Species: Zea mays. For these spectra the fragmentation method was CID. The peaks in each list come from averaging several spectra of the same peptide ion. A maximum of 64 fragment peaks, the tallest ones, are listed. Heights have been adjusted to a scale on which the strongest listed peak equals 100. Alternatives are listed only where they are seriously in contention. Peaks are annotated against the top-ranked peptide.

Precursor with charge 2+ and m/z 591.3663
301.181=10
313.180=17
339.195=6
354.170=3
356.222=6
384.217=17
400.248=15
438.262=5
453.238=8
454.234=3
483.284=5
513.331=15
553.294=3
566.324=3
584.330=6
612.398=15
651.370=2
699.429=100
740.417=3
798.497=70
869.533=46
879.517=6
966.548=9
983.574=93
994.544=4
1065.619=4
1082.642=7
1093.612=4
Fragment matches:
301.181  y3
400.248  y4
513.331  y5
612.398  y6
699.429  y7
798.497  y8
869.533  y9
983.574  y10
1082.642  y11
313.180  b3
384.217  b4
483.284  b5
966.548  y10-NH3
1065.619  y11-NH3
553.294  b6-NH3
651.370  b7-H2O
356.222  a4
Assignment: VVNAVSVIVGPK
Confidence in the match: 0.99
Modifications: none
Residues whose order the peaks leave open: G10-K12